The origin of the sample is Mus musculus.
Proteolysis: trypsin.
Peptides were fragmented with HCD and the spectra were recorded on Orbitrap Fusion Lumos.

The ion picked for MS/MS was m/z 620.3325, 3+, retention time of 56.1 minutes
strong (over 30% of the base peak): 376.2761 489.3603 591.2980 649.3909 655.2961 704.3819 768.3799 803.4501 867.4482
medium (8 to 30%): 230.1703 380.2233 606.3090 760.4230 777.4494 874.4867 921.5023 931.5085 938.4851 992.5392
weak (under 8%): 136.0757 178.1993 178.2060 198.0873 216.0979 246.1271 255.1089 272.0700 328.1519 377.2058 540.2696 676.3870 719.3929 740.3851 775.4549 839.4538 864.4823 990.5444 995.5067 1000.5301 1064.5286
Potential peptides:
1. [TMT6plex]-M[Oxidation]YDLVAGSQC[Carbamidomethyl]LK[TMT6plex] (99%)
PTMs: a TMT 6/10/11-plex tag on the N-terminus, oxidation on M1, carbamidomethylation on C10 and a TMT 6/10/11-plex tag on K12
Share of listed intensity explained: 91%
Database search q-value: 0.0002
Protein's organism: Mus musculus
Precursor neutral mass: 1857.976 Da
Order not shown by the fragments: none
Annotated peaks: 768.38: b4 | 376.28: y1 | 655.30: b3 | 489.36: y2 | 649.39: y3 | 591.30: b3-CH4SO | 867.45: b5 | 704.38: b4-CH4SO | 803.45: b5-CH4SO | 230.17: tag ion | 760.42: y4-NH3 | 874.49: b6-CH4SO | 921.50: y6 | 777.45: y4 | 938.49: b6 | 992.54: y7 | 931.51: b7-CH4SO | 198.09: int(SQ-H2O) | 216.10: int(SQ) | 995.51: b7 | 377.21: b1 | 740.39: a4 | 540.27: b2 | 864.48: y5 | 839.45: a5 | 1064.53: b8-H2O | 136.08: immonium Y